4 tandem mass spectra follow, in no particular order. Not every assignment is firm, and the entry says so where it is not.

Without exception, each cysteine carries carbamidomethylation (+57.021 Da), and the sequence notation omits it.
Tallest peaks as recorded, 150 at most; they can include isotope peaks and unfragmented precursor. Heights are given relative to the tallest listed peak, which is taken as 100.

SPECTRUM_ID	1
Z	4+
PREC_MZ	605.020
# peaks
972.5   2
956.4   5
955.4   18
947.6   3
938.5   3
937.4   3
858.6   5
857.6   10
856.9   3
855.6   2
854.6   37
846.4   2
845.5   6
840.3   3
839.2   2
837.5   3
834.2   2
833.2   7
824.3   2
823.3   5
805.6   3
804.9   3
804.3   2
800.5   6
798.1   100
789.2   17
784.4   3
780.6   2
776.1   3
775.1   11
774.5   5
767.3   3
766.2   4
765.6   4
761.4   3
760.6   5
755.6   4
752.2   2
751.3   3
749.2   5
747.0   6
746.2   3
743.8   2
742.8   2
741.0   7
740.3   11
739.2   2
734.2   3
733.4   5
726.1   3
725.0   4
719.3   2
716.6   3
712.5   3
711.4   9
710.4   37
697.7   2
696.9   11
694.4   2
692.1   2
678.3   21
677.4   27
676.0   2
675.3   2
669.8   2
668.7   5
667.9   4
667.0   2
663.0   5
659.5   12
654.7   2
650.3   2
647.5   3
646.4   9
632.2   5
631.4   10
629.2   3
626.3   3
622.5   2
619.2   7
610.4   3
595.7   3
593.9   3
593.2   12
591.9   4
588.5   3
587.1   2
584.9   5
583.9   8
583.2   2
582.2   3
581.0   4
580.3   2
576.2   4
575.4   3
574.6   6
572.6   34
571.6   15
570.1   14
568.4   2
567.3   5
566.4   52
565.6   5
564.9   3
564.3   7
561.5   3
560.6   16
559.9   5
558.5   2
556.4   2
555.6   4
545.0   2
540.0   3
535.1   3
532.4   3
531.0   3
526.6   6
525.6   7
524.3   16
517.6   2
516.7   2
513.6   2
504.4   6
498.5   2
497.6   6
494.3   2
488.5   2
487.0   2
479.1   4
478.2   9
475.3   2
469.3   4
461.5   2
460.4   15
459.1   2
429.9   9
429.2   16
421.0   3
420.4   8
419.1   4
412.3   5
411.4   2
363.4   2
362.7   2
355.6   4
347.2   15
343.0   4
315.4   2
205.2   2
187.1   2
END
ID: HGTDLWIDSMNSAPSHS[Phospho]PEKK
P(correct): 0.50
Other candidates: HGTDLWIDSMNS[Phospho]APSHSPEKK (0.30); HGTDLWIDSMNSAPS[Phospho]HSPEKK (0.15)
Interpreted peaks (top candidate): 798.1 = y14++, 710.4 = b6, 854.6 = y15++, 524.3 = b5, 696.9 = y12++, 740.3 = y13++, 631.4 = y11++, 711.4 = b6 isotope, 823.3 = b7, 824.3 = b7 isotope

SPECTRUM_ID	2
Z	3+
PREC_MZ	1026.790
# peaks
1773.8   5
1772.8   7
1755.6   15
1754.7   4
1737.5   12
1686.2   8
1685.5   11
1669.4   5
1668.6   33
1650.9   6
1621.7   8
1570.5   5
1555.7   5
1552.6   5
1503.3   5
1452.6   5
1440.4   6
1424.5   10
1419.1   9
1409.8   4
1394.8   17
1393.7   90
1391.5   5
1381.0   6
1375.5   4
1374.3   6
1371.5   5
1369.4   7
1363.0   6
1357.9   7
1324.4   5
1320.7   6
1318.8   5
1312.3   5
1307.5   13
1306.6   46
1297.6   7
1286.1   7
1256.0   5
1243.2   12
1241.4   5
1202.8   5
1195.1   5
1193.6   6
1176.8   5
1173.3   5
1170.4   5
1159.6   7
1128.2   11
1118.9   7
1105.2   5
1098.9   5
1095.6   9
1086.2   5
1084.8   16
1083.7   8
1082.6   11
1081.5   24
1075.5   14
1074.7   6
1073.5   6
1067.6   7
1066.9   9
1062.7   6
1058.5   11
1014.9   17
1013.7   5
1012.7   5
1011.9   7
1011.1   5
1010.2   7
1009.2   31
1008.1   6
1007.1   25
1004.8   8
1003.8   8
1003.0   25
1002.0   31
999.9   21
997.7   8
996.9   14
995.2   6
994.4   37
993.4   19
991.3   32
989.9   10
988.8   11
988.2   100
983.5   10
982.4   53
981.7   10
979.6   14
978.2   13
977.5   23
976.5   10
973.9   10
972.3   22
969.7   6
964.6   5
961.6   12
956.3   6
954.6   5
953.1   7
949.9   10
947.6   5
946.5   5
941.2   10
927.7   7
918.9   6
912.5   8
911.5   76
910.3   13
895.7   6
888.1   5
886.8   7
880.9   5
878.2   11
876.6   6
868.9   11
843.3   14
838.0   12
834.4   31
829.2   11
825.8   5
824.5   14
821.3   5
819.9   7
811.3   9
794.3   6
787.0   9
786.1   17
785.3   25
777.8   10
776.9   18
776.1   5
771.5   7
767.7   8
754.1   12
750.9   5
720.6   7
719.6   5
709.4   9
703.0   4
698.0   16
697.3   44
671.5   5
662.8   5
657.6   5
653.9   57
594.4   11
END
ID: QLVNNKDTTS[Phospho]FEDISPQGISDDSSTGSR
P(correct): 0.65
Other candidates: QLVNNKDT[Phospho]TSFEDISPQGISDDSSTGSR (0.25); QLVNNKDTT[Phospho]SFEDISPQGISDDSSTGSR (0.10)
Interpreted peaks (top candidate): 1393.7 = y14, 911.5 = y9, 653.9 = y13++, 1306.6 = y13, 697.3 = y14++ or b6, 994.4 = precursor-H3PO4+++, 834.4 = b14-H2O++, 1081.5 = y11, 999.9 = b17++, 1394.8 = y14 isotope, 1084.8 = b19++, 843.3 = b14++, 824.5 = y8, 1307.5 = y13 isotope, 1243.2 = b22++, 754.1 = y15++, 838.0 = b15-H3PO4++, 594.4 = y6, 1082.6 = y11 isotope, 1128.2 = b20++, 1419.1 = y26++, 709.4 = y7, 912.5 = y9 isotope, 1621.7 = y16, 1772.8 = b15, 1773.8 = b15 isotope

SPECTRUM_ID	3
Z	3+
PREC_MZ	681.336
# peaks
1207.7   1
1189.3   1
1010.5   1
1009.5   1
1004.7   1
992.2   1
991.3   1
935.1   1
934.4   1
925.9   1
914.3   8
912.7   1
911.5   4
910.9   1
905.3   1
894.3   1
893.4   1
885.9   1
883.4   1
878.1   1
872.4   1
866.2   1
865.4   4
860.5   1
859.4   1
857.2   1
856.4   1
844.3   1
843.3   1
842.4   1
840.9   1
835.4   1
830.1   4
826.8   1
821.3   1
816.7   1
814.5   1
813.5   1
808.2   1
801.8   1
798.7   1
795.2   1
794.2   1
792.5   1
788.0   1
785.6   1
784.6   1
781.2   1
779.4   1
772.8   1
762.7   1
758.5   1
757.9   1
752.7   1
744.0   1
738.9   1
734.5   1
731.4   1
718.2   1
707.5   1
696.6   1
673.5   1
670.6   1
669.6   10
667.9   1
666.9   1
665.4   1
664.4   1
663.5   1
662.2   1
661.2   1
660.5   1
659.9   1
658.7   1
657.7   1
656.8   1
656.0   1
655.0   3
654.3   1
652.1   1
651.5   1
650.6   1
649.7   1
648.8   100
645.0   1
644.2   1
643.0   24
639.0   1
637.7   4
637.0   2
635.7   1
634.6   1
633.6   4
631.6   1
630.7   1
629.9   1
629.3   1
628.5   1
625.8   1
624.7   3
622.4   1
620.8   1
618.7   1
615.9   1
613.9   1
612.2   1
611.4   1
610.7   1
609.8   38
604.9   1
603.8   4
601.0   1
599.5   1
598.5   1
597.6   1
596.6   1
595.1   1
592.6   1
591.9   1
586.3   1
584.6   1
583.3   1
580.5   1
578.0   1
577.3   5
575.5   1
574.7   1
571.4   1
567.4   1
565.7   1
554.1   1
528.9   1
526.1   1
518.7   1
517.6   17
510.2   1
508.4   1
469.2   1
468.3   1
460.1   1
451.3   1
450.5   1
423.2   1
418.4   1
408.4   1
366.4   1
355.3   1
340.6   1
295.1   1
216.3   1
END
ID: GGTPAGSTRGS[Phospho]PTRPNPPVR
P(correct): 0.75
Other candidates: GGTPAGS[Phospho]TRGSPTRPNPPVR (0.05)
Interpreted peaks (top candidate): 648.8 = precursor-H3PO4+++, 609.8 = y17+++, 517.6 = y9++, 914.3 = y17++, 911.5 = b11-H3PO4, 633.6 = b14-H3PO4++, 830.1 = y15++, 912.7 = b11-H3PO4 isotope

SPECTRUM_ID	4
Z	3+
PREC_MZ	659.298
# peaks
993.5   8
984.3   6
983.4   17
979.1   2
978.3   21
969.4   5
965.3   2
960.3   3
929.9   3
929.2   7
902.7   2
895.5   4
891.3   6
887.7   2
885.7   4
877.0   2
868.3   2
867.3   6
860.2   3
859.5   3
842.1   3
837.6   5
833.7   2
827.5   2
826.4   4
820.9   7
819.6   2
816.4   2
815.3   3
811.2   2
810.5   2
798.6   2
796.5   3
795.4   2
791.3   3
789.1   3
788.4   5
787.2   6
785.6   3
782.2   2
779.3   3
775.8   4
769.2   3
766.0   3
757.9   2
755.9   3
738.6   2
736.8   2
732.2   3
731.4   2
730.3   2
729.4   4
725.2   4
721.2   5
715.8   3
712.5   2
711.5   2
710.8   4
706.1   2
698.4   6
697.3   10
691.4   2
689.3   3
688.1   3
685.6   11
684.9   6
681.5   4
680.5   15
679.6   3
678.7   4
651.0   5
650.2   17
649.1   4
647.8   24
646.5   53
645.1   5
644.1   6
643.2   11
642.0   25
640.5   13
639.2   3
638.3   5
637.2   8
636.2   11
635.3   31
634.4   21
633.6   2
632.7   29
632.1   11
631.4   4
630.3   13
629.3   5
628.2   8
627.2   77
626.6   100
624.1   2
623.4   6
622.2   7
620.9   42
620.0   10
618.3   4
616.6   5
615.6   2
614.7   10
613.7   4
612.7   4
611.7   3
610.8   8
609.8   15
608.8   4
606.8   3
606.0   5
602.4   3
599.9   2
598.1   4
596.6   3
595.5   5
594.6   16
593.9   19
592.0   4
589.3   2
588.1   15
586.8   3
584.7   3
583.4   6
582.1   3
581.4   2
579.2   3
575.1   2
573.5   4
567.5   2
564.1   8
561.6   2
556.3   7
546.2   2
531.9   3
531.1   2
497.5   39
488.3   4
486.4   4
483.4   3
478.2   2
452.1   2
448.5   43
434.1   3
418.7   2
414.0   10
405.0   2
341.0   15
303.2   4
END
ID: TSSKESS[Phospho]PVPS[Phospho]PTLDRK
P(correct): 0.25
Other candidates: TS[Phospho]SKESSPVPS[Phospho]PTLDRK (0.25); T[Phospho]SSKESSPVPS[Phospho]PTLDRK (0.15); TSS[Phospho]KESSPVPS[Phospho]PTLDRK (0.15)
Interpreted peaks (top candidate): 626.6 = precursor-H3PO4+++, 448.5 = y8-H3PO4++ or y7++, 497.5 = y8++, 983.4 = b9, 632.1 = y5, 993.5 = y8, 984.3 = b9 isotope, 729.4 = y6, 303.2 = y2

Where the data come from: The sample comes from Mus musculus. The proteins were cleaved with trypsin. Acquisition instrument: LTQ Orbitrap. MS2 resolution: low (0.5 m/z tolerance).